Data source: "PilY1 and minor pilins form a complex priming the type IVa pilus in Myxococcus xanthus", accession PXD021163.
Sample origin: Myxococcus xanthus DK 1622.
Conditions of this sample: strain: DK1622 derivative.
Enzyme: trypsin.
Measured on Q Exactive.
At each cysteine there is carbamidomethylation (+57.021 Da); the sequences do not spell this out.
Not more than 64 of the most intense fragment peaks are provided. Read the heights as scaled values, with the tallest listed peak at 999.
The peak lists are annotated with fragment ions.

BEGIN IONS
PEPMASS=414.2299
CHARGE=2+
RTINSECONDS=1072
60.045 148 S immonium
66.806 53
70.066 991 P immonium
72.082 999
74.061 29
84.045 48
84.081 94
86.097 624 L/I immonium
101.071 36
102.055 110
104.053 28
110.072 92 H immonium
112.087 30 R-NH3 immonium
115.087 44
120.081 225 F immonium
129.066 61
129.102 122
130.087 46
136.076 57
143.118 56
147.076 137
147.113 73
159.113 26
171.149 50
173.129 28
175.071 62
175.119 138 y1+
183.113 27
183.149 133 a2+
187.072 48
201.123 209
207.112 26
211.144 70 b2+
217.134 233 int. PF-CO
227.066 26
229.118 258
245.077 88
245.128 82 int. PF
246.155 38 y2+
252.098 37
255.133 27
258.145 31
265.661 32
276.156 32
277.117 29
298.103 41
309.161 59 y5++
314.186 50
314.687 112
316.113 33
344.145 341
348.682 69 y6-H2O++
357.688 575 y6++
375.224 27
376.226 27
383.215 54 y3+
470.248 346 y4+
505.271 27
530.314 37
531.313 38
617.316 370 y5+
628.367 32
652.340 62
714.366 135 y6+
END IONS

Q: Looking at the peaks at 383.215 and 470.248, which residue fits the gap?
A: The gap comes to 87.033. The residue that fits is serine (S), residue mass 87.032.

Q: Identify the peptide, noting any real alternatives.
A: {"LPFSHAR": 0.99}

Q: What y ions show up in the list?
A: y1, y2, y3, y4, y5 and y6.

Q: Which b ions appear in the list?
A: b2.

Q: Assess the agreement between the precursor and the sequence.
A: A theoretical m/z of 414.2298 puts the error at +0.3 ppm.

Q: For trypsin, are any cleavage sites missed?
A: No.